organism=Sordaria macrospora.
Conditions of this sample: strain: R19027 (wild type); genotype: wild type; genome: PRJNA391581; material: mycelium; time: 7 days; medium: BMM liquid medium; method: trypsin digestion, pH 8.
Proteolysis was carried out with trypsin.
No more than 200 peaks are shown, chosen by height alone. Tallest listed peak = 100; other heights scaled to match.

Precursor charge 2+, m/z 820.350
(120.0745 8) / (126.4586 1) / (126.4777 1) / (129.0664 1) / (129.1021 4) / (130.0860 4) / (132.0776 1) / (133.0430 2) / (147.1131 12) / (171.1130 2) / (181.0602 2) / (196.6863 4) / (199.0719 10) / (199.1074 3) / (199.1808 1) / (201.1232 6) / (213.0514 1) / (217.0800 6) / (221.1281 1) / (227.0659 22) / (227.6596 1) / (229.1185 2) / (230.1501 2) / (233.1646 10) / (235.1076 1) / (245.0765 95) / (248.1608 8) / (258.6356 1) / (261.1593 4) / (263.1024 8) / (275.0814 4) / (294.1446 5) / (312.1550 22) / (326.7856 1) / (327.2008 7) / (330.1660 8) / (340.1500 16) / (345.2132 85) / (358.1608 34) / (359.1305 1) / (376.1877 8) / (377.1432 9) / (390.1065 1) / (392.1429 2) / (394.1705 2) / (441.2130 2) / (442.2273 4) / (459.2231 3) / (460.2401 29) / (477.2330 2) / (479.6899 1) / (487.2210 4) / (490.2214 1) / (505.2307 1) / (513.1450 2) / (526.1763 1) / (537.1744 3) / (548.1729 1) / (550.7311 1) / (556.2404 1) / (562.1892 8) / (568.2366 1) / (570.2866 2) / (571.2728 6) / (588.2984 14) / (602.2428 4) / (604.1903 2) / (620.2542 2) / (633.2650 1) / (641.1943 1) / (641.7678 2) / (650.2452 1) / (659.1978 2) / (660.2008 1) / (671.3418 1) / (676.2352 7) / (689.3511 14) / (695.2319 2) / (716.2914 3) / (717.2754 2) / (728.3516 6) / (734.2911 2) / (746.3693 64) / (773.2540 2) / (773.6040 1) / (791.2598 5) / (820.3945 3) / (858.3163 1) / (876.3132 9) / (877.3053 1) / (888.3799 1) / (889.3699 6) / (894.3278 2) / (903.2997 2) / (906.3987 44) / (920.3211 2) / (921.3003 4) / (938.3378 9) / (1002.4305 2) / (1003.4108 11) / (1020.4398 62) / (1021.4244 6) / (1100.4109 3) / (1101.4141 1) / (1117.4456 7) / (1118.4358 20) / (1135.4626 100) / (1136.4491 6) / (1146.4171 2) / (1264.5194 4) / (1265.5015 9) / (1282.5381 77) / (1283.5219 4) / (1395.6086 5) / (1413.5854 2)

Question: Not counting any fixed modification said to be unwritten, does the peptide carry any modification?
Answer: The answer is yes: carbamidomethylation on C7.

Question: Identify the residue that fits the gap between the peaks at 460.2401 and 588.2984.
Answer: Here the gap is 128.0583, a match for glutamine (Q) with its residue mass of 128.0586.

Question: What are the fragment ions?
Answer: y1-H2O = 129.1021 | y1-NH3 = 130.0860 | imm. C(cam) = 133.0430 | y1 = 147.1131 | internal-PT-CO = 171.1130 | internal-PT = 199.1074 | internal-DI-CO = 201.1232 | a2 = 217.0800 | b2-H2O = 227.0659 | internal-DI = 229.1185 | y2-H2O = 230.1501 | internal-IF-CO = 233.1646 | internal-FD-CO = 235.1076 | b2 = 245.0765 | y2 = 248.1608 | internal-IF = 261.1593 | internal-FD = 263.1024 | internal-NC[+57.0215] = 275.0814 | y3-H2O = 327.2008 | a3 = 330.1660 | b3-H2O = 340.1500 | y3 = 345.2132 | b3 = 358.1608 | internal-DIF = 376.1877 | internal-FDN = 377.1432 | internal-DNC[+57.0215] = 390.1065 | y4-H2O = 442.2273 | y4 = 460.2401 | a4 = 477.2330 | b4-H2O = 487.2210 | b4 = 505.2307 | internal-FDNC[+57.0215] = 537.1744 | y10^2 = 568.2366 | y5-H2O = 570.2866 | y5-NH3 = 571.2728 | y5 = 588.2984 | b5-H2O = 602.2428 | b5 = 620.2542 | y11-NH3^2 = 633.2650 | y11^2 = 641.7678 | y6-H2O = 671.3418 | y6 = 689.3511 | b6-H2O = 716.2914 | b6-NH3 = 717.2754 | y7-H2O = 728.3516 | b6 = 734.2911 | y7 = 746.3693 | b7-H2O = 876.3132 | b7-NH3 = 877.3053 | y8-H2O = 888.3799 | y8-NH3 = 889.3699 | b7 = 894.3278 | y8 = 906.3987 | y9-H2O = 1002.4305 | y9-NH3 = 1003.4108 | y9 = 1020.4398 | y10-H2O = 1117.4456 | y10-NH3 = 1118.4358 | y10 = 1135.4626 | y11-H2O = 1264.5194 | y11-NH3 = 1265.5015 | y11 = 1282.5381 | y12 = 1395.6086

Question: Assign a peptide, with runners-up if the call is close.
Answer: EDIFDNC[+57.0215]GTQDPTK
ID confidence: near certain, 99%

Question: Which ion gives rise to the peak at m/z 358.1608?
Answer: m/z: 358.1608 | Ion: b3 | Description: the first 3 residues (EDI), charge 1+